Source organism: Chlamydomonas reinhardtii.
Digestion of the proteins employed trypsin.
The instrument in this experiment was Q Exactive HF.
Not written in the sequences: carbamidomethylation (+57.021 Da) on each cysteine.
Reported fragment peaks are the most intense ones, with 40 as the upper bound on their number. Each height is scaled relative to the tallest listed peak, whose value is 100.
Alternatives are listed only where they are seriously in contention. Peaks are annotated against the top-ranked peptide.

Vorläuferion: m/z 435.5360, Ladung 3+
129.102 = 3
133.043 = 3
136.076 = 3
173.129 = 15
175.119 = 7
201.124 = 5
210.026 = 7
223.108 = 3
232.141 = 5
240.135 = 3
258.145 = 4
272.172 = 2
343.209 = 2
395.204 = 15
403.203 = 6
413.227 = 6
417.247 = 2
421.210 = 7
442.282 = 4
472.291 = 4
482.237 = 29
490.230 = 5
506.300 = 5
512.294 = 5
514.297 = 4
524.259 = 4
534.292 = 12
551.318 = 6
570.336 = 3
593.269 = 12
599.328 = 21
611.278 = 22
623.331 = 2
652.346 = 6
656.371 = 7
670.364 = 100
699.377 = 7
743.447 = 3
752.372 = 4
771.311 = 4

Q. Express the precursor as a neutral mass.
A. The neutral mass is 1303.586 Da, from (m/z − 1.00728) × 3.

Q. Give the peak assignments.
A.
133.043 Imm-C(cam)
136.076 Imm-Y
175.119 y1+
232.141 y2+
240.135 b2-H2O+
258.145 b2+
395.204 y3+
403.203 b3-H2O+
421.210 b3+
482.237 y4+
506.300 a4+
534.292 b4+
593.269 y5-H2O+
611.278 y5+
771.311 y6+

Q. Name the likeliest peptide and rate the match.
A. KEYICESYGR
How sure: 99%